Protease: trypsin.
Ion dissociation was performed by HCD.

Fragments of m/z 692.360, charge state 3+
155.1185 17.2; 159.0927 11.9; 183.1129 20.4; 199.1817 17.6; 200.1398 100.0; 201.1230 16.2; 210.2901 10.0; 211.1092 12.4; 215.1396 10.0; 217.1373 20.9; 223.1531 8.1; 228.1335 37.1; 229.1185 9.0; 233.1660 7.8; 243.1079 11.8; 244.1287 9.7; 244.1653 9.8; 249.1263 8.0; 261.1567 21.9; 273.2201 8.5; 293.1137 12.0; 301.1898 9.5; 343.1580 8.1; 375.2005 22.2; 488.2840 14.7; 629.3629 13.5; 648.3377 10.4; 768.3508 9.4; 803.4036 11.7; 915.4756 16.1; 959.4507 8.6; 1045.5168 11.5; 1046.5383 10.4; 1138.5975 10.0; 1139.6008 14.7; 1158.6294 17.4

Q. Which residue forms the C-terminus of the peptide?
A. Lysine, symbol K.

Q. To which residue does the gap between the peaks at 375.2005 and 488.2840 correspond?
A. The gap equals 113.0835 and corresponds to leucine or isoleucine (L/I), which has a residue mass of 113.0841.

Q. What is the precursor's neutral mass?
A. 2074.058 Da, found by subtracting 1.00728 from the m/z and multiplying the difference by 3.

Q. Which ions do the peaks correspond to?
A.
261.1567 → y2
375.2005 → y3
488.2840 → y4
301.1898 → y5++
1045.5168 → y9
1158.6294 → y10
648.3377 → y11++
228.1335 → b2
244.1287 → y2-NH3
915.4756 → y15-H2O++
211.1092 → b2-NH3
200.1398 → a2
183.1129 → int. LS-H2O
201.1230 → int. LS
293.1137 → int. EY

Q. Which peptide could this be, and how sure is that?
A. NLEYIFHLSNENIINNK, 0.99

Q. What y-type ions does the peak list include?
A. y2, y3, y4, y5, y9, y10 and y11.

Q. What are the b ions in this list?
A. b2.

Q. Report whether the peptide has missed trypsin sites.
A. No.

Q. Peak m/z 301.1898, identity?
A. m/z 301.1898 is identified as y5++, representing the last 5 residues (IINNK), charge 2+.